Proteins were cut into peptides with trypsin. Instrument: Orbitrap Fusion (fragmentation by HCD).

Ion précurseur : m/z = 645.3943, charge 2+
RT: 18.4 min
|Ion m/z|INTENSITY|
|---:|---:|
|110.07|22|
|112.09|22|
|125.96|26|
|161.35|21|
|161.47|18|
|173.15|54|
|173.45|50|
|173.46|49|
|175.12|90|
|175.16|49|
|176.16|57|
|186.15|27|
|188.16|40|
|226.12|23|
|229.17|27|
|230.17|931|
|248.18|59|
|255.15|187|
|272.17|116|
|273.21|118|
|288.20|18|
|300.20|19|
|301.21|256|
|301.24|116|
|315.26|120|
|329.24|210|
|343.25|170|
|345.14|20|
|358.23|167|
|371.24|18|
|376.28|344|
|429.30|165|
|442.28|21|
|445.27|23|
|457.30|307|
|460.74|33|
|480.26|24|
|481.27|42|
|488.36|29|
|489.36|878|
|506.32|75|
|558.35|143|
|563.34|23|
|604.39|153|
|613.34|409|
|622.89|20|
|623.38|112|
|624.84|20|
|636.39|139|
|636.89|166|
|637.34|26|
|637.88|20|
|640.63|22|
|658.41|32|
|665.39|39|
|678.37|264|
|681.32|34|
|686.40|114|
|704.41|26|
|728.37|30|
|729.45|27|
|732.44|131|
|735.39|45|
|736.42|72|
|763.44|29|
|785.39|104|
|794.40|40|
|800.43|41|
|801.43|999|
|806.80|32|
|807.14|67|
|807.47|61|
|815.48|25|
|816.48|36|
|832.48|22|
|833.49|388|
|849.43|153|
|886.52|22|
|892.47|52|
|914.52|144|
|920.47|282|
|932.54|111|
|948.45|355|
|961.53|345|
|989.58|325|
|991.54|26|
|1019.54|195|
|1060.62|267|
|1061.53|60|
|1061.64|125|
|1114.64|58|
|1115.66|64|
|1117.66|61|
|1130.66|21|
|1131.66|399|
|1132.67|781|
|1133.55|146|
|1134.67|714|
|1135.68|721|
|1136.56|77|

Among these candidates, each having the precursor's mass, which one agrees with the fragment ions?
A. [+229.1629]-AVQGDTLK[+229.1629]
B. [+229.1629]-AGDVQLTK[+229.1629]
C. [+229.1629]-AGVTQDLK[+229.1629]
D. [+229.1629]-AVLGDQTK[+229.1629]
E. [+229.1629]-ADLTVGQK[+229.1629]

C, sequence [+229.1629]-AGVTQDLK[+229.1629]. How many b and y ions does each candidate match? 6 for A, 5 for B, 13 for C, 4 for D and 5 for E.

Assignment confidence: firm, 99%
Interpreted peaks: 230.17 cleaved tag; 273.21 a1+; 301.21 b1+; 345.14 internal TQD; 358.23 b2+; 376.28 y1+; 429.30 a3+; 457.30 b3+; 489.36 y2+; 558.35 b4+; 604.39 y3+; 636.39 prec-H2O++; 636.89 prec-H2O++ isotope; 658.41 a5+; 686.40 b5+; 732.44 y4+; 801.43 b6+; 815.48 y5-H2O+; 833.49 y5+; 886.52 a7+; 914.52 b7+; 989.58 y7+
Another precursor seems to contribute: [+229.1629]-IYGDGNAVPR, charge 2, m/z 645.85; its peaks: 175.12 y1+; 272.17 y2+; 371.24 y3+; 442.28 y4+; 506.32 b2+; 563.34 b3+; 613.34 y6+; 678.37 b4+; 728.37 y7+; 735.39 b5+; 785.39 y8+; 849.43 b6+; 920.47 b7+; 948.45 y9+; 1019.54 b8+